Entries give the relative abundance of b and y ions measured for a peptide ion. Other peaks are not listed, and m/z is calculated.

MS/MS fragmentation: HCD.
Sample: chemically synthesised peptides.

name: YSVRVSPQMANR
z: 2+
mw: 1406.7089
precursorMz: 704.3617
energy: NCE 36
mass_to_charge: [175.119, 251.103, 360.199, 459.246, 491.239, 506.272, 692.373, 716.351, 803.383, 902.451, 917.484, 1048.524, 1119.562, 1233.604]
rel_int: [0.732, 0.307, 0.073, 0.151, 0.169, 0.245, 0.409, 0.554, 1.000, 0.802, 0.604, 0.276, 0.188, 0.276]
ion: ["y1", "b2", "y3", "b8++", "y4", "b4", "b6", "y6", "y7", "y8", "b8", "b9", "b10", "b11"]

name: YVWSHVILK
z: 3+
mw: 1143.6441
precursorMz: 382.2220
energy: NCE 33
mass_to_charge: [147.113, 260.197, 263.139, 305.208, 348.724, 373.281, 441.763, 449.218, 472.349, 491.298, 609.408, 696.440, 882.520]
rel_int: [1.000, 0.501, 0.125, 0.257, 0.222, 0.382, 0.152, 0.031, 0.331, 0.032, 0.228, 0.744, 0.124]
ion: ["y1", "y2", "b2", "y5++", "y6++", "y3", "y7++", "b3", "y4", "y8++", "y5", "y6", "y7"]

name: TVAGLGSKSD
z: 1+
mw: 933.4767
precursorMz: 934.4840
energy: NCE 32
mass_to_charge: [201.123, 272.160, 329.182, 349.172, 436.204, 442.266, 493.225, 499.287, 586.320, 606.309, 663.331, 714.414, 734.368, 801.446, 833.436]
rel_int: [0.417, 0.194, 0.688, 0.704, 0.380, 0.114, 0.903, 0.103, 0.110, 0.308, 0.753, 0.123, 1.000, 0.491, 0.066]
ion: ["b2", "b3", "b4", "y3", "y4", "b5", "y5", "b6", "b7", "y6", "y7", "b8", "y8", "b9", "y9"]

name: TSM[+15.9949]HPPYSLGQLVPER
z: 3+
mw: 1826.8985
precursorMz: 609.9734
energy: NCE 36
mass_to_charge: [175.119, 189.087, 201.111, 250.645, 304.162, 401.214, 459.195, 473.181, 500.283, 515.737, 570.234, 613.367, 678.370, 741.425, 798.447, 830.350, 911.531, 917.382, 998.563, 1030.466, 1087.488, 1215.546]
rel_int: [0.336, 0.023, 0.069, 0.021, 0.027, 1.000, 0.063, 0.107, 0.685, 0.025, 0.048, 0.628, 0.018, 0.183, 0.538, 0.113, 0.021, 0.193, 0.046, 0.051, 0.085, 0.075]
ion: ["y1", "b2", "y3++", "y4++", "y2", "y3", "b8++", "b4", "y4", "b9++", "b5", "y5", "y12++", "y6", "y7", "b7", "y8", "b8", "y9", "b9", "b10", "b11"]

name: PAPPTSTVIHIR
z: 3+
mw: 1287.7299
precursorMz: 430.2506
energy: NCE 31
mass_to_charge: [169.097, 175.119, 213.135, 266.150, 269.677, 288.203, 319.211, 363.203, 369.735, 413.251, 425.262, 463.775, 512.301, 538.346, 560.827, 637.414, 652.330, 738.462, 825.494, 926.542, 1023.595]
rel_int: [0.369, 0.128, 0.135, 0.026, 0.104, 0.127, 0.033, 0.024, 0.016, 0.043, 0.454, 0.075, 0.581, 0.395, 1.000, 0.127, 0.076, 0.098, 0.186, 0.156, 0.197]
ion: ["b2", "y1", "y3++", "b3", "y4++", "y2", "y5++", "b4", "y6++", "y7++", "y3", "y8++", "y9++", "y4", "y10++", "y5", "b7", "y6", "y7", "y8", "y9"]

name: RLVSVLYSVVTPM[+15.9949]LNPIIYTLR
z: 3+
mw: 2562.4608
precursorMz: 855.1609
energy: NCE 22
mass_to_charge: [175.119, 288.203, 369.261, 389.251, 416.258, 438.271, 459.774, 495.293, 509.308, 551.835, 552.314, 555.361, 558.842, 609.366, 665.398, 668.445, 673.879, 724.403, 731.410, 773.937, 787.952, 831.509, 844.974, 875.535, 918.541, 950.042, 989.578, 1006.584, 1017.609, 1102.662, 1116.678, 1217.725, 1249.697, 1346.750, 1447.798, 1546.866, 1688.940]
rel_int: [0.018, 0.015, 0.013, 0.052, 0.018, 0.053, 0.043, 0.037, 0.140, 0.010, 0.120, 0.025, 0.394, 0.511, 0.058, 0.051, 1.000, 0.343, 0.032, 0.047, 0.030, 0.055, 0.053, 0.249, 0.060, 0.023, 0.110, 0.028, 0.172, 0.040, 0.143, 0.358, 0.023, 0.468, 0.121, 0.030, 0.015]
ion: ["y1", "y2", "b3", "y3", "b7++", "y7++", "b8++", "y8++", "b9++", "y9++", "y4", "b5", "b10++", "b11++", "y5", "b6", "y11++", "y12++", "b13++", "y13++", "b14++", "b7", "b15++", "y7", "b8", "b17++", "y8", "b18++", "b9", "y9", "b10", "b11", "y10", "y11", "y12", "y13", "b15"]

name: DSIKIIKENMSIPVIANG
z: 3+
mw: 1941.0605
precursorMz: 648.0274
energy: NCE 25
mass_to_charge: [190.082, 261.119, 374.203, 557.329, 570.325, 670.413, 686.879, 735.405, 784.939, 841.482, 877.000]
rel_int: [0.301, 0.121, 0.047, 0.060, 0.034, 0.126, 0.227, 0.077, 1.000, 0.377, 0.222]
ion: ["y2", "y3", "y4", "b5", "y6", "b6", "b12++", "b13++", "b14++", "b15++", "b16++"]

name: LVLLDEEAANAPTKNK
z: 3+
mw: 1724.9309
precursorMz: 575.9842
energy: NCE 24
mass_to_charge: [147.113, 213.160, 261.156, 294.179, 326.244, 439.328, 457.756, 522.278, 586.799, 644.312, 658.388, 700.854, 757.396, 772.431, 806.931, 843.468, 883.477, 914.505, 1043.548, 1287.618]
rel_int: [0.013, 0.241, 0.015, 0.007, 0.071, 0.010, 0.010, 0.012, 0.044, 0.235, 0.022, 0.281, 1.000, 0.014, 0.094, 0.012, 0.004, 0.008, 0.007, 0.005]
ion: ["y1", "b2", "y2", "y5++", "b3", "b4", "y9++", "y10++", "y11++", "y12++", "y6", "y13++", "y14++", "y7", "y15++", "y8", "b8", "y9", "y10", "y12"]

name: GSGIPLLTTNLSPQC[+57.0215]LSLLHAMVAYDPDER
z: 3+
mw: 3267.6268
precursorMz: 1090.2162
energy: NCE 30
mass_to_charge: [175.119, 202.082, 304.162, 315.166, 412.219, 516.241, 525.303, 631.268, 638.387, 652.290, 794.332, 840.483, 865.369, 964.437, 1058.004, 1095.478, 1101.520, 1166.515, 1215.083, 1265.607, 1303.574, 1316.131, 1372.673, 1416.658]
rel_int: [0.089, 0.029, 0.538, 0.122, 0.025, 1.000, 0.103, 0.073, 0.093, 0.040, 0.074, 0.036, 0.156, 0.118, 0.245, 0.132, 0.143, 0.189, 0.027, 0.059, 0.173, 0.111, 0.028, 0.039]
ion: ["y1", "b3", "y2", "b4", "b5", "y4", "b6", "y5", "b7", "y11++", "y6", "b9", "y7", "y8", "y18++", "y9", "y19++", "y10", "y21++", "y22++", "y11", "y23++", "y24++", "y12"]